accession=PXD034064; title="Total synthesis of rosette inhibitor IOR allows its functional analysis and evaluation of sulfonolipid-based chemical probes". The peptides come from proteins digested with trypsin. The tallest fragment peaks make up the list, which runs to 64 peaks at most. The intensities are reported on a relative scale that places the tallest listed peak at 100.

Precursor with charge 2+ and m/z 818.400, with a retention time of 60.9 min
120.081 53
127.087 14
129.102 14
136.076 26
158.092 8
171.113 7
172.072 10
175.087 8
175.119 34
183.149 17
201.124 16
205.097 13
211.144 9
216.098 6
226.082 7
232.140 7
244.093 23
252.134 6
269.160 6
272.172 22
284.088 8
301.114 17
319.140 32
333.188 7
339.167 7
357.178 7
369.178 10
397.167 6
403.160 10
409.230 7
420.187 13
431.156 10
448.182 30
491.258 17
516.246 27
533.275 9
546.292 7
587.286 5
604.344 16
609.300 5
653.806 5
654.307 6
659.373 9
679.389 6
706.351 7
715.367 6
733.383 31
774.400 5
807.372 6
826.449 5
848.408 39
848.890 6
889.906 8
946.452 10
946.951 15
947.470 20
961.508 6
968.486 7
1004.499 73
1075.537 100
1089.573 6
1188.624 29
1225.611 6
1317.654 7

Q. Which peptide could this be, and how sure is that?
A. FGNEIAGVDELGTTGR
Probability: 0.99
Runners-up: none found

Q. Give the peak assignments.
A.
- y1, 175.119
- y2, 232.140
- y3, 333.188
- y5, 491.258
- y6, 604.344
- y7, 733.383
- y8, 848.408
- y9, 947.470
- y10, 1004.499
- y11, 1075.537
- y12, 1188.624
- y13, 1317.654
- b2, 205.097
- b3, 319.140
- b4, 448.182
- y1-NH3, 158.092
- y7-H2O, 715.367
- b4-NH3, 431.156
- a4, 420.187
- internal-LG, 171.113
- internal-GN, 172.072
- internal-NE-CO, 216.098
- internal-NE-H2O, 226.082
- internal-NE, 244.093
- internal-GNE, 301.114
- internal-NEI-H2O, 339.167
- internal-NEI, 357.178
- Imm-F, 120.081

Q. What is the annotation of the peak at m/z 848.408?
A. Ion y8 is the peak at m/z 848.408: the last 8 residues (DELGTTGR), charge 1+.

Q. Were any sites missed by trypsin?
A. Missed cleavages: none.

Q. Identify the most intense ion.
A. m/z 1075.537 is assigned as y11, that is, the last 11 residues (AGVDELGTTGR), charge 1+.